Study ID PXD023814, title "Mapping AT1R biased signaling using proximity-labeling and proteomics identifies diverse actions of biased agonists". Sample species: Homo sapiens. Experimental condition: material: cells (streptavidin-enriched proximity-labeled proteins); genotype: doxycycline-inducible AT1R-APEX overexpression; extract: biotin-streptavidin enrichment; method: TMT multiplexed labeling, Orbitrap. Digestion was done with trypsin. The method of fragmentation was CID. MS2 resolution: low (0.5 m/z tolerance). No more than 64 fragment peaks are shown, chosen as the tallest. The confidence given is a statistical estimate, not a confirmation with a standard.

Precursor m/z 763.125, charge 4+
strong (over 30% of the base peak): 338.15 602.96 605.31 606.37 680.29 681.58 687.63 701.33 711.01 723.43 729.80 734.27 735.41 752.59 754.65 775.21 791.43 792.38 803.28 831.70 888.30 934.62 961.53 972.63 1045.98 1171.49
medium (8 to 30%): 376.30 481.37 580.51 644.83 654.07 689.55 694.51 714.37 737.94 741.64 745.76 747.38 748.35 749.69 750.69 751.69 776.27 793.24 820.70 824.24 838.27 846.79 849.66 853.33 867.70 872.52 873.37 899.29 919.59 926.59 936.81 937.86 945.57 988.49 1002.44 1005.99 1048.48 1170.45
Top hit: [TMT6plex]-TEPM[Oxidation]AWNETADLGLDIGAQGEPLGYR (prob. 90%)
Formula: C130[13C]4H206N33[15N]O45S | Matched intensity: 31% | Source protein: Catenin beta-1 (CTNNB1, P35222) | Protein positions: 685-710 | Protein's organism: Homo sapiens | Measured neutral mass: 3048.471 Da
Identified fragments:
338.15	y2+ +YR
605.31	y5+ +PLG
734.27	y6+ +E
791.43	y7+ +G
919.59	y8+ +Q
723.43	y14++
873.37	y17++ +ADL
775.21	b5+
961.53	b6+ +W
831.70	b13++
888.30	b14++ +L
945.57	b15++ +D
1002.44	b16++ +I
747.38	a5+
606.37	y5+ 13C
776.27	b5+ 13C